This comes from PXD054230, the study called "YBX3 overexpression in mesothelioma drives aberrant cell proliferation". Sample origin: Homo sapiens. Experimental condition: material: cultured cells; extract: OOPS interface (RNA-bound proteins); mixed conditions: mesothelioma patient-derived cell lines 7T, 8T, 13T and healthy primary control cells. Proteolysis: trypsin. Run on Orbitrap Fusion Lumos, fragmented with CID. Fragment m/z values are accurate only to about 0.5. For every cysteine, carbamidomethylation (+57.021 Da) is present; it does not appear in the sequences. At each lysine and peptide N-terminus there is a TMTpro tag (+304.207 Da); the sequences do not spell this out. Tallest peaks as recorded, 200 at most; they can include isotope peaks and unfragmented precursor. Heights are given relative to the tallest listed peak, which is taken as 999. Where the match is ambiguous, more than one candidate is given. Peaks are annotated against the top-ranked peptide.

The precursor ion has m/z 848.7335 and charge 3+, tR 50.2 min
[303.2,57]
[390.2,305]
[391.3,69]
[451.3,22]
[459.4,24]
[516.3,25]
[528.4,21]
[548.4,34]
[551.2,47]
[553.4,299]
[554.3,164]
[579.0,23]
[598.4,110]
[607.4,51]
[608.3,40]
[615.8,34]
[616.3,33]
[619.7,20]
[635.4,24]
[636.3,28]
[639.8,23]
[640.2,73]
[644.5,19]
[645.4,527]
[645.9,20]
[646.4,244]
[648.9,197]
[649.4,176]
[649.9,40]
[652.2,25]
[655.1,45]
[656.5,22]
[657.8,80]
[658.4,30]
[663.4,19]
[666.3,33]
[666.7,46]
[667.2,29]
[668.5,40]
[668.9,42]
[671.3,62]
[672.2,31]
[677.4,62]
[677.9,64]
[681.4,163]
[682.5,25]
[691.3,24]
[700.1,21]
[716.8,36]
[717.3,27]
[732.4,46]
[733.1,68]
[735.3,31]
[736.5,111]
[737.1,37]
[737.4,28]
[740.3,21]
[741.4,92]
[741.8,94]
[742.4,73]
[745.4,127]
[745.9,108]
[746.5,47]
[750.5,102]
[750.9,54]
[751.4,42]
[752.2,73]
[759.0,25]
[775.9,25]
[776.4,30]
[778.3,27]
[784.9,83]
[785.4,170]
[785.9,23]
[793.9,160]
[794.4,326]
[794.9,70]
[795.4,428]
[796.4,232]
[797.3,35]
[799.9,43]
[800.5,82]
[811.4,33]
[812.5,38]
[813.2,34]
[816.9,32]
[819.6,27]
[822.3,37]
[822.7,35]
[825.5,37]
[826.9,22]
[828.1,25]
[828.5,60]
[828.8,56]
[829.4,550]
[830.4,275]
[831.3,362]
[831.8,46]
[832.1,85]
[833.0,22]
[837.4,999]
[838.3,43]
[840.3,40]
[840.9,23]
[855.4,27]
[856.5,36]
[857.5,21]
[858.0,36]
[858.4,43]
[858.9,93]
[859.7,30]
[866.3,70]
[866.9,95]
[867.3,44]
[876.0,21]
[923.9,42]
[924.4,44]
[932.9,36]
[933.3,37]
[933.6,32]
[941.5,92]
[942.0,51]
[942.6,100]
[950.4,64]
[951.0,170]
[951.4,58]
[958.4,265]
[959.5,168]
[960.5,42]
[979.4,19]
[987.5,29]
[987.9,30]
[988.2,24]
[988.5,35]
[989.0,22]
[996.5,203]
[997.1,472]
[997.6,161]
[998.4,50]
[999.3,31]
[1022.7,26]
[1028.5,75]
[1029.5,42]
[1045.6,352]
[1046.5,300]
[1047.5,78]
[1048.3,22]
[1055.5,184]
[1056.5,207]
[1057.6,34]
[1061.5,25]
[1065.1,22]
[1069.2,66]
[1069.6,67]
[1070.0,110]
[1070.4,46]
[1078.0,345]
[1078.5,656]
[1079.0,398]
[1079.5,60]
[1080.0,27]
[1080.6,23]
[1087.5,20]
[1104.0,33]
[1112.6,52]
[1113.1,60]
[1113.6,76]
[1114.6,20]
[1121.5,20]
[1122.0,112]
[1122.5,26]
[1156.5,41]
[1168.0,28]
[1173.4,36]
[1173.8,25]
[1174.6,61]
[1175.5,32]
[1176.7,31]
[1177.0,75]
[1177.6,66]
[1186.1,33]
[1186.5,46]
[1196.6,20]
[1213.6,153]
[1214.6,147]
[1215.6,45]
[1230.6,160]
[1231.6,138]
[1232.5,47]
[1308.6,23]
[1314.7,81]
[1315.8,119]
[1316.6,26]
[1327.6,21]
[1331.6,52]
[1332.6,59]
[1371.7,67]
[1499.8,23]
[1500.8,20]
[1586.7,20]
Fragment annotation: y2 303.2 | y3 390.2 | y4 553.4 | y5 681.4 | y6 795.4 | y7 958.4 | y8 1045.6 | y10 1230.6 | y11 1331.6 | y13++ 745.4 | b3 516.3 | b4 645.4 | b6 829.4 | b8 1055.5 | b10 1213.6 | b11 1314.7 | b12 1371.7 | b13 1499.8 | b13++ 750.5 | b14++ 794.4 | b17++ 996.5 | b18++ 1078.0 | b19++ 1122.0 | y13-H2O++ 736.5 | b10-H2O++ 598.4 | b11-H2O++ 648.9 | b13-H2O++ 741.4 | b14-H2O++ 784.9 | y17-H2O++ or y7-NH3 941.5 | y3 iso1 391.3 | y5 iso1 682.5 | y6 iso1 796.4 | b6 iso1 830.4 | y7 iso1 959.5 | b10 iso1 1214.6 | y10 iso1 1231.6 | b13 iso1 1500.8
Putative IDs:
1. PGGEPSPEGTTGQSYNQYSQR, 99%
Modifications: only the fixed ones; Elemental formula: C101[13C]7H163N29[15N]2O40; Theoretical neutral mass: 2543.1849 Da; Precursor error: -2.5 ppm; Cleavages seen: 14 of 20; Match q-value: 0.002; Observed mass: 2543.179 Da; Order not fixed by the main ion series: P1-G3, P5-S6, P7-E8, G9-T10, Q20-R21